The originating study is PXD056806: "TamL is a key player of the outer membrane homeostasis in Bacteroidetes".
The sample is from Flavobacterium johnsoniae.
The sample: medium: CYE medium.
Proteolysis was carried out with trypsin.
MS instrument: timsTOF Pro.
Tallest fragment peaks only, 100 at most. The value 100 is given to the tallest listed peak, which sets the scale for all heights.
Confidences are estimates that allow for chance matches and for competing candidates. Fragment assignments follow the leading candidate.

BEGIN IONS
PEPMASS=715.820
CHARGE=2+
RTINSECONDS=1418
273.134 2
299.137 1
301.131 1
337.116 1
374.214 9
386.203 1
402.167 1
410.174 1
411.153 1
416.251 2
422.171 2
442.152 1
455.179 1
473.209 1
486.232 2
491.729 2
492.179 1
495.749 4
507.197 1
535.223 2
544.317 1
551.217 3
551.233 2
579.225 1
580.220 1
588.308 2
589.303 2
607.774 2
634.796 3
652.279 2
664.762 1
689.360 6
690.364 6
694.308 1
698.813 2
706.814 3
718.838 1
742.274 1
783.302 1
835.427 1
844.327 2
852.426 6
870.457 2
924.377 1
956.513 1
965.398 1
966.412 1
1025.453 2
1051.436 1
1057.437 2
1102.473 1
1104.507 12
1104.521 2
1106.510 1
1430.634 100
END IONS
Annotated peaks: a2 = 299.137; y4 = 374.214; b6²⁺ = 422.171; y9-H2O²⁺ = 486.232; b4 = 579.225; y6 = 588.308; y7 = 689.360; prec-H2O²⁺ = 706.814; b5 = 742.274; y8 = 852.426; b7-H2O = 924.377; b8 = 1057.437; y10 = 1104.507; prec = 1430.634
Likeliest peptide: YYDHYTVDAAGR [probable]
PTMs: none
Chemical formula: C64H87N17O21
Monoisotopic mass: 1429.6262 Da
Explained intensity: 68%
Order not shown by the fragments: D3-H4, V7-D8, A9-R12